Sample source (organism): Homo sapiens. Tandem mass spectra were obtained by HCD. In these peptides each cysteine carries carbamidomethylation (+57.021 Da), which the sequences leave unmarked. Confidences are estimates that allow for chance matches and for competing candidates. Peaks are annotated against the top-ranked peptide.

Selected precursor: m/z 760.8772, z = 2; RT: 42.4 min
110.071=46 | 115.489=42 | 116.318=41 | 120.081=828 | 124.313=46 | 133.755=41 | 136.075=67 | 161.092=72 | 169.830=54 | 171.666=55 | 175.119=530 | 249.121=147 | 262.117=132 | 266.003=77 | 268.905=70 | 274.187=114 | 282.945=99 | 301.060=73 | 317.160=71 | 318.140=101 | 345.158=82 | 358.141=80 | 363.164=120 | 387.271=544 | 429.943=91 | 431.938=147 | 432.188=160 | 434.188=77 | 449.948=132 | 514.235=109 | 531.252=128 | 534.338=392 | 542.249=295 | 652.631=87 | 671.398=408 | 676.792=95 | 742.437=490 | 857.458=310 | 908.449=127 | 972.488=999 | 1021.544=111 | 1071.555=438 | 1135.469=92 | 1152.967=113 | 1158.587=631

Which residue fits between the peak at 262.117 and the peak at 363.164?
Observed difference: 101.047. Matching residue: threonine (T). Residue mass: 101.048.

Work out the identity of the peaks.
175.119: y1 | 274.187: y2 | 387.271: y3 | 534.338: y4 | 671.398: y5 | 742.437: y6 | 857.458: y7 | 972.488: y8 | 1071.555: y9 | 1158.587: y10 | 262.117: b3 | 363.164: b4 | 345.158: b4-18 | 432.188: b5-18 | 531.252: b6-18 | 249.121: int FT | 110.071: imm. H | 120.081: imm. F

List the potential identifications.
GGFTSVDDAHFLVR
Assignment confidence: confident

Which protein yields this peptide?
Histidine ammonia-lyase (HAL, P42357), residues 43 to 56.

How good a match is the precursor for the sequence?
The calculated m/z is 760.8782, so the error is -1.4 ppm.

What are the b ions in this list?
b3 and b4.

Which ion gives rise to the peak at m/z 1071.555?
You are looking at y9 at m/z 1071.555, which corresponds to the last 9 residues (VDDAHFLVR), charge 1+.